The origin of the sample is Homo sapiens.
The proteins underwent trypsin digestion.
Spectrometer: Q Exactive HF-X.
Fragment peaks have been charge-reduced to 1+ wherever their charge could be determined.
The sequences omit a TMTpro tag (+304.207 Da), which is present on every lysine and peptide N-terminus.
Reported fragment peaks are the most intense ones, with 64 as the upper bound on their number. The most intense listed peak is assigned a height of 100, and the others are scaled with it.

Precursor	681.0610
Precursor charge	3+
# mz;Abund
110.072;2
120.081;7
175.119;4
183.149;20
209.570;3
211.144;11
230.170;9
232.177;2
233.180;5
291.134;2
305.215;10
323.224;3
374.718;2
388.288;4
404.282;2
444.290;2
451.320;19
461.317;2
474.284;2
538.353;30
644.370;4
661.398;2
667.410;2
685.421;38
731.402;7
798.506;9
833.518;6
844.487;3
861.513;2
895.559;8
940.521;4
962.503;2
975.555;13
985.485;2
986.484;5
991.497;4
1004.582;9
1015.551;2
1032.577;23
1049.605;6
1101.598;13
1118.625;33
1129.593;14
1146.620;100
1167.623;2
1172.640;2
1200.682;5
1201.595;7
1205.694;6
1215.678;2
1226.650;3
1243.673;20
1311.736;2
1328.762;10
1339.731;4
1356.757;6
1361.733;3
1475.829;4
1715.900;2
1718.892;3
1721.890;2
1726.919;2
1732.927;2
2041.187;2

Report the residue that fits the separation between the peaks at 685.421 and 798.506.
The distance between the peaks is 113.085, which fits the residue mass of leucine or isoleucine (L/I), 113.084.

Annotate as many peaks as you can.
120.081,imm(F)
183.149,internal PL-CO
211.144,internal PL
305.215,tag ion
374.718,b4++
451.320,y1
461.317,b1
538.353,y2
644.370,b3-NH3
661.398,b3
667.410,y3-H2O
685.421,y3
731.402,b4-NH3
798.506,y4
833.518,a5
844.487,b5-NH3
861.513,b5
895.559,y5
975.555,b6
1004.582,a7
1015.551,b7-NH3
1032.577,b7
1049.605,y7-NH3
1118.625,a8
1129.593,b8-NH3
1146.620,b8
1215.678,a9
1226.650,b9-NH3
1243.673,b9
1328.762,a10
1339.731,b10-NH3
1356.757,b10

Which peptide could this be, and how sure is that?
1. RAESLNGNPLFSK (0.99)

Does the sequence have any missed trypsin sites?
1 skipped, after R1.

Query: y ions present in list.
y1, y2, y3, y4 and y5.